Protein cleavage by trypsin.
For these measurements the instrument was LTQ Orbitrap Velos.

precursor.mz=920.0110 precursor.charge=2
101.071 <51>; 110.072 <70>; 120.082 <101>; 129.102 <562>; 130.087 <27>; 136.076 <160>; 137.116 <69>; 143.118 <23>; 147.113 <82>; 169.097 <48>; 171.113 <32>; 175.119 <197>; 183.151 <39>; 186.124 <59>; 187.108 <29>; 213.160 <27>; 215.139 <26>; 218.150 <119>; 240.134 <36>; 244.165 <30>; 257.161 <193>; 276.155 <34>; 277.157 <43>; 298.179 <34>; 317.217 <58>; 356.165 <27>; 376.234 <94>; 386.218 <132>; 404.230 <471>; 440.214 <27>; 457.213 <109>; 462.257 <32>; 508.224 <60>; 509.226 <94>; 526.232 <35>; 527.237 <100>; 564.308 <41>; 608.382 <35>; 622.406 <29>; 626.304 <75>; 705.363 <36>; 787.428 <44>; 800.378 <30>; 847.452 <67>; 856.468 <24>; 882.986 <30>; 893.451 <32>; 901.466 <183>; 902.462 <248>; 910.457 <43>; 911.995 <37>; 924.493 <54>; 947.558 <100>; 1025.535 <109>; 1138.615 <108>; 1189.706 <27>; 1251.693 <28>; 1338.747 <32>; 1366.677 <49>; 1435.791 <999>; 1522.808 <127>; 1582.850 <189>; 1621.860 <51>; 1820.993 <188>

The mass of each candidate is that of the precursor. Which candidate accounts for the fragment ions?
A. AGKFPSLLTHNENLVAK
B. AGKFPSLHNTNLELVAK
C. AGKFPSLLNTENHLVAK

AGKFPSLLTHNENLVAK, listed as A.

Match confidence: near certain, 99%
Fragment matches: 101.071 a2 | 110.072 imm. H | 120.082 imm. F | 129.102 y1-H2O | 130.087 y1-NH3 | 143.118 int VA-CO | 147.113 y1 | 171.113 int VA | 186.124 int GK | 213.160 int LV | 215.139 int LT | 218.150 y2 | 240.134 b3-NH3 | 257.161 b3 | 298.179 int PSL | 317.217 y3 | 376.234 a4 | 386.218 b4-H2O | 404.230 b4 | 705.363 b13^2 | 787.428 y7 | 847.452 y15-NH3^2 | 924.493 y8 | 1025.535 y9 | 1138.615 y10 | 1251.693 y11 | 1338.747 y12 | 1435.791 y13 | 1522.808 b14 | 1582.850 y14 | 1621.860 b15